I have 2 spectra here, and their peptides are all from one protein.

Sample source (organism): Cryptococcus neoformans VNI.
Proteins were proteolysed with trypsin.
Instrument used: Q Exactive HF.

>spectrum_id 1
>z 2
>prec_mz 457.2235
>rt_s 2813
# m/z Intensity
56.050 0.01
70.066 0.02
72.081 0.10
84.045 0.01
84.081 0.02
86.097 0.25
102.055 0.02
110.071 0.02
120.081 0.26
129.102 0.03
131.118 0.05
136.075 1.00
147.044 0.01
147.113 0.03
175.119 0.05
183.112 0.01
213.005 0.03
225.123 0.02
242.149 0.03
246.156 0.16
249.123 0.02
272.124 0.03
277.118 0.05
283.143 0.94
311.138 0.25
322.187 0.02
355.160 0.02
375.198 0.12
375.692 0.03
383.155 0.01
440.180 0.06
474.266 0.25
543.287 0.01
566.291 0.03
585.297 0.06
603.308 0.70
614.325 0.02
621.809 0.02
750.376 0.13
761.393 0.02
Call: YFEVEAR
P(correct): 0.99
Fragment ions:
- imm(V), 72.081
- imm(E-18), 84.045
- imm(E), 102.055
- imm(F), 120.081
- imm(Y), 136.075
- y1, 175.119
- y2, 246.156
- int FE-28, 249.123
- int FE, 277.118
- a2, 283.143
- b2, 311.138
- y3, 375.198
- y6^2+, 375.692
- b3, 440.180
- y4, 474.266
- y5-18, 585.297
- y5, 603.308
- y6, 750.376

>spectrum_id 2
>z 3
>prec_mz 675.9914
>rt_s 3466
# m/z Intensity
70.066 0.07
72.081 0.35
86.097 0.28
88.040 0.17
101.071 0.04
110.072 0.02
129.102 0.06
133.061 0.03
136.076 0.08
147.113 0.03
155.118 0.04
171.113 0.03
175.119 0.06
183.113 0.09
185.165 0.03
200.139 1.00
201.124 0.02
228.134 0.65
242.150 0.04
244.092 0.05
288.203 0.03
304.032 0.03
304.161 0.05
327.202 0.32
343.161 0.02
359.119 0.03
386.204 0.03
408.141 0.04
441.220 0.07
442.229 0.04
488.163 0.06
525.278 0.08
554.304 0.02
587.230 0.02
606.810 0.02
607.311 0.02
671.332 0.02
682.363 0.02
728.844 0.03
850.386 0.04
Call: NLVDQDEYPAAQQIHER
P(correct): 0.99
Fragment ions:
- imm(P), 70.066
- imm(V), 72.081
- imm(L/I), 86.097
- imm(D), 88.040
- imm(Q), 101.071
- imm(H), 110.072
- imm(Y), 136.076
- y1, 175.119
- a2, 200.139
- b2, 228.134
- int QI, 242.150
- int DQ, 244.092
- y2, 304.161
- b3, 327.202
- int VDQ, 343.161
- int DQD, 359.119
- int DEY, 408.141
- y3, 441.220
- b4, 442.229
- int DQDE, 488.163
- y9^2+, 525.278
- y4, 554.304
- y10^2+, 606.810
- y10^2+ iso1, 607.311
- y11^2+, 671.332
- y5, 682.363
- y12^2+, 728.844
- y14^2+, 850.386

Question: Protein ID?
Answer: Glutamate decarboxylase (CNAG_05260, J9VJW5).

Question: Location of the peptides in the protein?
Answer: NLVDQDEYPAAQQIHER (102-118), YFEVEAR (192-198).

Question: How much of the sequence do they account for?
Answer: The sequence coverage is 24 of 557 residues, equal to 4%.